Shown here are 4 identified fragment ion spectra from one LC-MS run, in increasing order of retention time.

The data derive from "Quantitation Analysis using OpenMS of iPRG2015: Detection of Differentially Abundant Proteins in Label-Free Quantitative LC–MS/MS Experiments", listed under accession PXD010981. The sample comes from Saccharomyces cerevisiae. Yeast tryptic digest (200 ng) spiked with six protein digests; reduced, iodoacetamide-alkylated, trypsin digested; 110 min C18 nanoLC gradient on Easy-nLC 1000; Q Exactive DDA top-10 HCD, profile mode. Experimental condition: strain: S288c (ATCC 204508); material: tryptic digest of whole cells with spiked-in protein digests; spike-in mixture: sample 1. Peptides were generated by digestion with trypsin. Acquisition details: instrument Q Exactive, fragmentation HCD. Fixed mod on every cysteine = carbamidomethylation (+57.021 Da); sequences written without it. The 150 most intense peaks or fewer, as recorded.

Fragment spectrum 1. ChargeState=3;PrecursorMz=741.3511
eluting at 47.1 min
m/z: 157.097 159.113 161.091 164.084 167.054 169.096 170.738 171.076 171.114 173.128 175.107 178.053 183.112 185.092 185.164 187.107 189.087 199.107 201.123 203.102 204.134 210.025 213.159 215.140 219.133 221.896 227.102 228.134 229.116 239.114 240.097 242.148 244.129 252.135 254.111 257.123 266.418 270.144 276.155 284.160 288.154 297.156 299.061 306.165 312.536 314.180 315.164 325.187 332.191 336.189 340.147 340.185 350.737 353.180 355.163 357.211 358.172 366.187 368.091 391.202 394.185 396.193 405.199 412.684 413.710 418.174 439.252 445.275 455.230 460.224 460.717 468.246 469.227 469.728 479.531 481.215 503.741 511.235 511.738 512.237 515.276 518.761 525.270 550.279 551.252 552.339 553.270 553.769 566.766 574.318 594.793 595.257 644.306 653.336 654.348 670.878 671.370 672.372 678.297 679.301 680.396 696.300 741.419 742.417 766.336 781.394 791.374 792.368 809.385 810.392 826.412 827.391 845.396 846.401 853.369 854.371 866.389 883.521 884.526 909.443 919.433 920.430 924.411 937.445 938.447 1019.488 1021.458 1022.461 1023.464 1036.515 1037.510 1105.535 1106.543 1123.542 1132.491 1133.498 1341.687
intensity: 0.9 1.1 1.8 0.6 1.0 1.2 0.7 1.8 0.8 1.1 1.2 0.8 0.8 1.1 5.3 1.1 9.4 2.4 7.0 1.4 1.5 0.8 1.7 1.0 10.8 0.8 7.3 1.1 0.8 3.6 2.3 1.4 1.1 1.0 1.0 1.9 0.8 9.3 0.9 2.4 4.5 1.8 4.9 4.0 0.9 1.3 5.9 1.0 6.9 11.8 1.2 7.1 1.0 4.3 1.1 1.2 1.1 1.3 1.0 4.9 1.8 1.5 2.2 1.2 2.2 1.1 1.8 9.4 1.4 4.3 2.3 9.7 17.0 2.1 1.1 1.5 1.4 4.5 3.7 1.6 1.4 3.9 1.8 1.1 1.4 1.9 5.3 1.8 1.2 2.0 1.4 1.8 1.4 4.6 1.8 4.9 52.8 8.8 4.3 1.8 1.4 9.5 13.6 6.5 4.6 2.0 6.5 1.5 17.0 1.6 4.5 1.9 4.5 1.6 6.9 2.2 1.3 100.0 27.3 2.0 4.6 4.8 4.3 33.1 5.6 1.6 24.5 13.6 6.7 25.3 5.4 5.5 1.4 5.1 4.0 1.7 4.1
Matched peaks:
551.252: y5
766.336: y7 +SQ
853.369: y8 +S
924.411: y9 +A
1021.458: y10 +P
511.235: y10++
203.102: b2 +TT
845.396: b9
1132.491: y11-NH3
185.092: b2-H2O
284.160: b3-H2O
827.391: b9-H2O
175.107: a2
511.738: y10++ 13C
512.237: y10++ 13C2
846.401: b9 13C
854.371: y8 13C
1022.461: y10 13C
1023.464: y10 13C2
1133.498: y11-NH3 13C
Matches:
1. TTVGESVNGVQQPASSQSDAMK isolated at M+1, 90%

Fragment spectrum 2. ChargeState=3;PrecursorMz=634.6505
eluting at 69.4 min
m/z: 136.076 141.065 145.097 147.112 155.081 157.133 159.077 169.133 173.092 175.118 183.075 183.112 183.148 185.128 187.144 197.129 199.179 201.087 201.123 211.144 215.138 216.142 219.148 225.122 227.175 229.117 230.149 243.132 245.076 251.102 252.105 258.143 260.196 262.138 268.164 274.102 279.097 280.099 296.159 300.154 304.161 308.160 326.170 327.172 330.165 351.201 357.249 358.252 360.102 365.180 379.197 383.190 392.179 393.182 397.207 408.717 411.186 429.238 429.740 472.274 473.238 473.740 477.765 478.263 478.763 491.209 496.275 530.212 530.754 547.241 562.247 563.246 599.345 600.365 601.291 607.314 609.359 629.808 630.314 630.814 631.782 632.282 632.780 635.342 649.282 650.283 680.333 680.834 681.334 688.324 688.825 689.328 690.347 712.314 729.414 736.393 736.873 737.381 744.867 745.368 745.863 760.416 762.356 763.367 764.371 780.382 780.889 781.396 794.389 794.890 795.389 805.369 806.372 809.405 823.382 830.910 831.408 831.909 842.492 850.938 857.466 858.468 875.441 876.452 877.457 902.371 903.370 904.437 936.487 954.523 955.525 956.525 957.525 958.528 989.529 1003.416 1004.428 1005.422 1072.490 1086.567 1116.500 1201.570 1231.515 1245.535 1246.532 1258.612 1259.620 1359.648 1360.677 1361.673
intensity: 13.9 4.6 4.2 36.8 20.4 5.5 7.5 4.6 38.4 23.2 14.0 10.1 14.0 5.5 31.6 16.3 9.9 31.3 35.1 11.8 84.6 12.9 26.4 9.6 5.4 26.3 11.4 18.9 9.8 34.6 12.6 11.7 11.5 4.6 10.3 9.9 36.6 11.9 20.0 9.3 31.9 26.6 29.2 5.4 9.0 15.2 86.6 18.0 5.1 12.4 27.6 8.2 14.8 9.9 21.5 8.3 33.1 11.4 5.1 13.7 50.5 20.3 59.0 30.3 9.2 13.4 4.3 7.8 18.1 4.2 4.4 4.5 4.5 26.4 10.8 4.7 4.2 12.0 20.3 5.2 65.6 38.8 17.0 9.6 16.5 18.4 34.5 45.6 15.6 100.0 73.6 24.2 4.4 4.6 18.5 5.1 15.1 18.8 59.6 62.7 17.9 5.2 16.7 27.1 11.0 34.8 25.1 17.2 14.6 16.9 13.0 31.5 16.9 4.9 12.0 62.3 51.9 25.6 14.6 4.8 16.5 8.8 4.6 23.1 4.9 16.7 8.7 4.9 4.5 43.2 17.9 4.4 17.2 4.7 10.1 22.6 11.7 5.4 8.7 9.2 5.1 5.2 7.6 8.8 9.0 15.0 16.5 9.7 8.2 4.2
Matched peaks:
147.112: y1 +K
260.196: y2 +I
357.249: y3 +P
472.274: y4 +D
600.365: y5 +K
729.414: y6 +E
842.492: y7 +L
957.525: y8 +D
1086.567: y9 +E
601.291: y10++ +D
1258.612: y11 +G
629.808: y11++
1359.648: y12 +T
680.333: y12++
736.873: y13++ +L
794.389: y14++ +D
850.938: y15++ +L
201.087: b2 +EA
183.075: b2-H2O
296.159: b3-H2O
411.186: b4-H2O
173.092: a2
274.102: int. TGD
300.154: int. ALD
326.170: int. DPI
330.165: int. DLT
360.102: int. DED
327.172: int. DPI 13C
358.252: y3 13C
630.314: y11++ 13C
630.814: y11++ 13C2
680.834: y12++ 13C
681.334: y12++ 13C2
737.381: y13++ 13C
794.890: y14++ 13C
795.389: y14++ 13C2
958.528: y8 13C
1259.620: y11 13C
Matches:
1. EALDLTGDEDLEKDPIK isolated at M+1, 99%

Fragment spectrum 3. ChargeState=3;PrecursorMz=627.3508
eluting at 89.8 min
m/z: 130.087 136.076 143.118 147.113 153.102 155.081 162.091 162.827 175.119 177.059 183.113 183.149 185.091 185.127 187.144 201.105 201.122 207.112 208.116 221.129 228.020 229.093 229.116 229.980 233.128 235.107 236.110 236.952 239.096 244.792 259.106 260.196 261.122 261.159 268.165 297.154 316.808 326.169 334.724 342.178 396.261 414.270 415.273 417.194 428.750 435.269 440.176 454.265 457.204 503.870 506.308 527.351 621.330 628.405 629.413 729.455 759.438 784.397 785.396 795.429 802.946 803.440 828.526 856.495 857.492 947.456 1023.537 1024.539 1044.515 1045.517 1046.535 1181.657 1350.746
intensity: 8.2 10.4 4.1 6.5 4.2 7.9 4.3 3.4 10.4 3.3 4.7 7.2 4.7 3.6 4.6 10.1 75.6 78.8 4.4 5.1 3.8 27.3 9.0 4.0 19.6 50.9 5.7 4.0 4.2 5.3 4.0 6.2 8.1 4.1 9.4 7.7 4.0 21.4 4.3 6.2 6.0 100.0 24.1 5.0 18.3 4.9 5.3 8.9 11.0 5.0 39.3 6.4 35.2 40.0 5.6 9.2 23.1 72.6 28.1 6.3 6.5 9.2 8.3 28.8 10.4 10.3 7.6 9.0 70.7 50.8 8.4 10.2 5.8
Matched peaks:
147.113: y1 +K
260.196: y2 +L
414.270: y4 +PG
527.351: y5 +I
759.438: y7 +MT
856.495: y8 +P
428.750: y8++
1181.657: y11 +PID
229.116: b2 +DL
457.204: b4 +NN
795.429: b7 +IKP
1023.537: b9 +ID
130.087: y1-NH3
396.261: y4-H2O
440.176: b4-NH3
201.122: a2
621.330: parent-NH3+++
268.165: int. IPG
326.169: int. PID
342.178: int. LNN
454.265: int. KPID
415.273: y4 13C
857.492: y8 13C
1024.539: b9 13C
Matches:
1. DLNNIKPIDPMTIPGLK isolated at M+1, 99%

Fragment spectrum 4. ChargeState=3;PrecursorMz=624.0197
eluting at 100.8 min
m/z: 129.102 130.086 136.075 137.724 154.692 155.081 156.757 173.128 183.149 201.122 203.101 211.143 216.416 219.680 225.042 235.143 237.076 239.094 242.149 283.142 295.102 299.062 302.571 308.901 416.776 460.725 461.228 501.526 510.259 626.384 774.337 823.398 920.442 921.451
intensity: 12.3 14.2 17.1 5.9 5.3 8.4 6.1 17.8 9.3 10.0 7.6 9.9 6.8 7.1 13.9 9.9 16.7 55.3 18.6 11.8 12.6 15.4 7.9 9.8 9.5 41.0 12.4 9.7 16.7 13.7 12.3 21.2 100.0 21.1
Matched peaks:
823.398: y7
920.442: y8 +P
460.725: y8++
201.122: b2 +SI
626.384: b6
129.102: y1-H2O
130.086: y1-NH3
173.128: a2
155.081: int. PG
183.149: int. PI-CO
211.143: int. PI
242.149: int. LQ
461.228: y8++ 13C
921.451: y8 13C
Matches:
1. SILQIAPILPGQQFTDK isolated at M+1, 90%